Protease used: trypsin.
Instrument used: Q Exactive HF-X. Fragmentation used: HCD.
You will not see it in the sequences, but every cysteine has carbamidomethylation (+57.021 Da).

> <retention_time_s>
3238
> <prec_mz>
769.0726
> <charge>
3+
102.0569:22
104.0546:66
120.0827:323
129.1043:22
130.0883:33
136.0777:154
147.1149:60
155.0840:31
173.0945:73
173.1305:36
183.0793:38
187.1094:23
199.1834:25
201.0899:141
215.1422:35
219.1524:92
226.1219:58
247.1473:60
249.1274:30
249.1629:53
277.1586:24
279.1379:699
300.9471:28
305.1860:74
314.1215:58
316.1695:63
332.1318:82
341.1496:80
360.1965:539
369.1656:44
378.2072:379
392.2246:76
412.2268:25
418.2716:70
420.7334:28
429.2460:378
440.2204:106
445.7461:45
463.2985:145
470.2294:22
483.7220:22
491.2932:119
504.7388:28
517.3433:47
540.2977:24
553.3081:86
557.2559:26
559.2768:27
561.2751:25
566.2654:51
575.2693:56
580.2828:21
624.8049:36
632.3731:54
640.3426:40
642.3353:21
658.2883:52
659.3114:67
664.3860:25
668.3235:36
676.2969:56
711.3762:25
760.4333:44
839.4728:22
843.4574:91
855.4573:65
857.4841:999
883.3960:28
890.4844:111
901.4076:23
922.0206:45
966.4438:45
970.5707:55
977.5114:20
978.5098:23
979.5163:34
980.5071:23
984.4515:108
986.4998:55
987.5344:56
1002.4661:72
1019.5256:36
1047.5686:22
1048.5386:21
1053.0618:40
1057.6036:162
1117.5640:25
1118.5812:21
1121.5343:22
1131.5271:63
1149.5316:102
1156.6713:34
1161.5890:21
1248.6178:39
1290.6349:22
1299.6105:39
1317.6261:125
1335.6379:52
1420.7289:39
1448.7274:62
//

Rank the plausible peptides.
1) EAMMGRPGATFVSIPQDVISAK | 0.99

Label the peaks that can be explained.
102.0569 -> a1 | 104.0546 -> imm(M) | 120.0827 -> imm(F) | 129.1043 -> y1-H2O | 130.0883 -> y1-NH3 | 147.1149 -> y1 | 155.0840 -> int PG | 173.0945 -> a2 | 183.0793 -> b2-H2O | 187.1094 -> int VS | 201.0899 -> b2 | 219.1524 -> int FV-CO | 226.1219 -> int PQ | 247.1473 -> int FV | 249.1274 -> int TF | 305.1860 -> y3 | 314.1215 -> b3-H2O | 332.1318 -> b3 | 341.1496 -> int PQD | 418.2716 -> y4 | 420.7334 -> y8-NH3²⁺ | 429.2460 -> y8²⁺ | 440.2204 -> int PQDV | 517.3433 -> y5 | 553.3081 -> int PQDVI | 566.2654 -> b11-H2O²⁺ | 575.2693 -> b11²⁺ | 624.8049 -> b12²⁺ | 632.3731 -> y6 | 640.3426 -> int PQDVIS | 658.2883 -> b6-H2O | 659.3114 -> b13-H2O²⁺ | 668.3235 -> b13²⁺ | 676.2969 -> b6 | 760.4333 -> y7 | 839.4728 -> y8-H2O | 857.4841 -> y8 | 883.3960 -> b9-H2O | 901.4076 -> b9 | 922.0206 -> y18²⁺ | 970.5707 -> y9 | 984.4515 -> b10-H2O | 987.5344 -> y19²⁺ | 1002.4661 -> b10 | 1053.0618 -> y20²⁺ | 1057.6036 -> y10 | 1121.5343 -> a11 | 1131.5271 -> b11-H2O | 1149.5316 -> b11 | 1156.6713 -> y11 | 1317.6261 -> b13-H2O | 1335.6379 -> b13 | 1420.7289 -> a14 | 1448.7274 -> b14

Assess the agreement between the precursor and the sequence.
The calculated m/z is 769.0608, so the error is +15.3 ppm.

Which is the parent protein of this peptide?
Acetolactate synthase AlsS (CNY62_11360, A0A1D2LI52, Brochothrix thermosphacta), residues 155 to 176 (other genes whose proteins hold it: 1).

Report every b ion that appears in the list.
b2, b3, b6, b9, b10, b11, b12, b13 and b14.

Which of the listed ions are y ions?
y1, y3, y4, y5, y6, y7, y8, y9, y10, y11, y18, y19 and y20.